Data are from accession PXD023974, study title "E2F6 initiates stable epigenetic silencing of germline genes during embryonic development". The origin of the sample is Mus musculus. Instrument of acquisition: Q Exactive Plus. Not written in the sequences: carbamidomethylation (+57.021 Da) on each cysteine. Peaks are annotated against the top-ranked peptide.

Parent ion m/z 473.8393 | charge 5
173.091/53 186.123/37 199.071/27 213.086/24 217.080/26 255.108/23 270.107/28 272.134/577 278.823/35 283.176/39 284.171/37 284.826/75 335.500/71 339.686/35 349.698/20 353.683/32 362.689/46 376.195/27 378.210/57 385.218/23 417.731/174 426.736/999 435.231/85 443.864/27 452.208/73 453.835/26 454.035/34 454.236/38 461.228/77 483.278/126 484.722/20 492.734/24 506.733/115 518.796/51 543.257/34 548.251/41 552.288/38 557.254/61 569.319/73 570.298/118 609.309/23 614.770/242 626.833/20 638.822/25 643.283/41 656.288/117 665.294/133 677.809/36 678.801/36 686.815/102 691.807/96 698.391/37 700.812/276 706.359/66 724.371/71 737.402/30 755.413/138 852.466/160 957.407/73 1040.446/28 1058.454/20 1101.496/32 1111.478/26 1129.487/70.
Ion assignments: 284.171 y2 | 385.218 y3 | 570.298 y5 | 698.391 y6 | 349.698 y6++ | 755.413 y7 | 378.210 y7++ | 483.278 y9++ | 518.796 y10++ | 569.319 y11++ | 626.833 y12++ | 272.134 b2 | 376.195 b6++ | 506.733 b8++ | 557.254 b9++ | 614.770 b10++ | 665.294 b11++ | 443.864 b11+++ | 700.812 b12++ | 552.288 y5-H2O | 737.402 y7-H2O | 255.108 b2-NH3 | 548.251 b9-H2O++ | 656.288 b11-H2O++ | 691.807 b12-H2O++ | 173.091 int TA | 186.123 int GK | 199.071 int TD-H2O | 213.086 int DP | 217.080 int TD | 283.176 int PGK
Ranking:
1. RDPPRETCTDTALPGKGQTHK - 0.99
Mods: only the fixed ones
Chemical formula: C97H161N33O34S
Calculated mass: 2364.1604 Da
Cleavages seen: 12 of 20
Source protein: Lamina-associated polypeptide 2, isoforms alpha/zeta (Tmpo, Q61033)
Protein's organism: Mus musculus